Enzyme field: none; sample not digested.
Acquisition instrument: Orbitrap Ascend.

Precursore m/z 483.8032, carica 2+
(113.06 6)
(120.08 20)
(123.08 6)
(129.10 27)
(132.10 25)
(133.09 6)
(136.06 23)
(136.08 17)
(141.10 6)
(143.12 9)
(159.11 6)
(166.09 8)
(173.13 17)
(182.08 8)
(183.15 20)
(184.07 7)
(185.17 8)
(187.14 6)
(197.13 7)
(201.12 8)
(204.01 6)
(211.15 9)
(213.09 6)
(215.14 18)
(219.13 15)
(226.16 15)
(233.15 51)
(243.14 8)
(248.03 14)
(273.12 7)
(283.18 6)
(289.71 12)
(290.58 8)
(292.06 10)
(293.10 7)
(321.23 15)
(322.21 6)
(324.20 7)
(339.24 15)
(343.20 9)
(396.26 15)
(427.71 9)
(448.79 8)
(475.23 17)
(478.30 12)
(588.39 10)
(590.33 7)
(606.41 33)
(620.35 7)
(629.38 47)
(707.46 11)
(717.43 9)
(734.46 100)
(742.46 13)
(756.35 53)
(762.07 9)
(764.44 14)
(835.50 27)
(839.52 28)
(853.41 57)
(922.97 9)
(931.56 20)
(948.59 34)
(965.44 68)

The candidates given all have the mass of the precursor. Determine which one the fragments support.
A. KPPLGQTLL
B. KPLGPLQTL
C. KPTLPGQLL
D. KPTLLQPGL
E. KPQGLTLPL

B, KPLGPLQTL.

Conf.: 0.99
Peak annotations: 132.10 = y1, 233.15 = y2, 226.16 = b2, 339.24 = b3, 396.26 = b4, 734.46 = b7, 835.50 = b8, 215.14 = y2-H2O, 343.20 = y3-H2O, 321.23 = b3-H2O, 322.21 = b3-NH3, 588.39 = b6-H2O, 717.43 = b7-NH3, 478.30 = int. PLGPL